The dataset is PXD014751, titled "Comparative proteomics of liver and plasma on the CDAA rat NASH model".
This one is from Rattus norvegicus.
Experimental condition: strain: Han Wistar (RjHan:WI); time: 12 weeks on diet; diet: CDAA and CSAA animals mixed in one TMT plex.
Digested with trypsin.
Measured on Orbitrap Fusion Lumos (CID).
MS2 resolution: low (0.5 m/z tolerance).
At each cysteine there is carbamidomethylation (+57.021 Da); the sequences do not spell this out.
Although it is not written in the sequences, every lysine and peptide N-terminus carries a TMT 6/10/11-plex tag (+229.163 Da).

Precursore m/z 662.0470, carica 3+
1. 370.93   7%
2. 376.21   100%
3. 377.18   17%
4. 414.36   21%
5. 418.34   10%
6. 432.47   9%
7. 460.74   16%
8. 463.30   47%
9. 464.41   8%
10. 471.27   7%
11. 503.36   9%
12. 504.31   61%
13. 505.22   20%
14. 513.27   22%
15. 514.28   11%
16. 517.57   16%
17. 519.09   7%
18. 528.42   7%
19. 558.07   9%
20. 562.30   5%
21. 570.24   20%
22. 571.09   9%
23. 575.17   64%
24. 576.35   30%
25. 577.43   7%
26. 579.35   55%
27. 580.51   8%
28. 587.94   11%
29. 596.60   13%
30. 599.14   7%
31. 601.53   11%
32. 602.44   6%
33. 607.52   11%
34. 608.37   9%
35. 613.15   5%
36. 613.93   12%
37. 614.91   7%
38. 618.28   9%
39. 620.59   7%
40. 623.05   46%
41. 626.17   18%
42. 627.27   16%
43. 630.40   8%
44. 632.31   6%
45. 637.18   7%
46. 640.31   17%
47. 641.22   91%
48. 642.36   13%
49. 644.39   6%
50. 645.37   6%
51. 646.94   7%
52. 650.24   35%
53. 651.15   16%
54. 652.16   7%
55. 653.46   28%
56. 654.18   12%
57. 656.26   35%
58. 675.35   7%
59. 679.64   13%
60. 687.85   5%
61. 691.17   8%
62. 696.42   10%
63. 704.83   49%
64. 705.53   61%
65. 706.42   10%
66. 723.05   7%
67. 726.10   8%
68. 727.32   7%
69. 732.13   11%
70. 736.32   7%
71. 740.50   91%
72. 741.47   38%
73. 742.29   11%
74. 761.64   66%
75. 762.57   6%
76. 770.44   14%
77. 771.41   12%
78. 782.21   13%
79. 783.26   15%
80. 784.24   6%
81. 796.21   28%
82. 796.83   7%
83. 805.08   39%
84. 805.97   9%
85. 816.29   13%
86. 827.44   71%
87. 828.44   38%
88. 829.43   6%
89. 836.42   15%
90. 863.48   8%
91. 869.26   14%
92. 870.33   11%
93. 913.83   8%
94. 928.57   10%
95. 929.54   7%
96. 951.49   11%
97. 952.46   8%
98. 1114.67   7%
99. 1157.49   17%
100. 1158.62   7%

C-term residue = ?
Lysine, i.e. K.

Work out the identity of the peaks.
376.21 -> y1; 377.18 -> y1 13C; 432.47 -> b7++; 460.74 -> b8++; 463.30 -> y2; 464.41 -> y2 13C; 517.57 -> b9++; 575.17 -> b10++; 618.28 -> b4-H2O or y9++; 640.31 -> b11++; 656.26 -> p-H2O+++; 704.83 -> b12++; 705.53 -> y4; 706.42 -> y4 13C; 761.64 -> b13++; 805.08 -> b14++; 836.42 -> y5; 863.48 -> b7; 951.49 -> y6; 952.46 -> y6 13C

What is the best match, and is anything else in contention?
  LGHVGGIGIDMEISK	0.99

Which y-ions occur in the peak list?
y1, y2, y4, y5 and y6.

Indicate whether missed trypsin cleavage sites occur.
Zero missed sites.

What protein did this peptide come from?
Dihydrolipoyl dehydrogenase, mitochondrial (Dld, Q6P6R2), residues 245 to 259.